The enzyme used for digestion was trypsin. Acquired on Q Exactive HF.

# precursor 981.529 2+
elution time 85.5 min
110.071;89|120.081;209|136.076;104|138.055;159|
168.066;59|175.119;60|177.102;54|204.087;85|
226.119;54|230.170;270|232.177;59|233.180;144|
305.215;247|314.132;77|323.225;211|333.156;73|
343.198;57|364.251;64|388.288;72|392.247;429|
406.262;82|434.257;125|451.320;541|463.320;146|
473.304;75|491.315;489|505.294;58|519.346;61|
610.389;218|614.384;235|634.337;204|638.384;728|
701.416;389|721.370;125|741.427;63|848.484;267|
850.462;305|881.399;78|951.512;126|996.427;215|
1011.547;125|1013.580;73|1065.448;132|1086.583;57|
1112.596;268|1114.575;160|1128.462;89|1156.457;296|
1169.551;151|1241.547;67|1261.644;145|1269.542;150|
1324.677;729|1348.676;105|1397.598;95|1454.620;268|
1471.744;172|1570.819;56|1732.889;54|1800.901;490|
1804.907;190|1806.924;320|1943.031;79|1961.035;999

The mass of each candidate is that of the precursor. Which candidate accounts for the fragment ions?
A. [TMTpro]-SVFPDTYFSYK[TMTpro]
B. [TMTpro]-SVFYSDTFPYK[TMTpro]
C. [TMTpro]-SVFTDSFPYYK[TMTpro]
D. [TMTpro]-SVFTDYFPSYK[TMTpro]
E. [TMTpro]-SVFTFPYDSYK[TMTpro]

A, that is, [TMTpro]-SVFPDTYFSYK[TMTpro]. For the b and y ions, the match counts are 17 for A, 9 for B, 9 for C, 11 for D and 11 for E.

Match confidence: high, 99%
Ions assigned: 1324.677 [y8] | 638.384 [b3] | 451.320 [y1] | 491.315 [b2] | 392.247 [b1] | 701.416 [y3] | 850.462 [b5] | 1112.596 [y6] | 848.484 [y4] | 305.215 [cleaved tag] | 614.384 [y2] | 610.389 [a3] | 120.081 [imm(F)] | 1471.744 [y9] | 1114.575 [b7] | 463.320 [a2] | 1261.644 [b8] | 951.512 [b6] | 1011.547 [y5] | 1348.676 [b9] | 136.076 [imm(Y)] | 314.132 [internal PDT] | 473.304 [b2-H2O] | 364.251 [a1] | 1086.583 [a7] | 1570.819 [y10]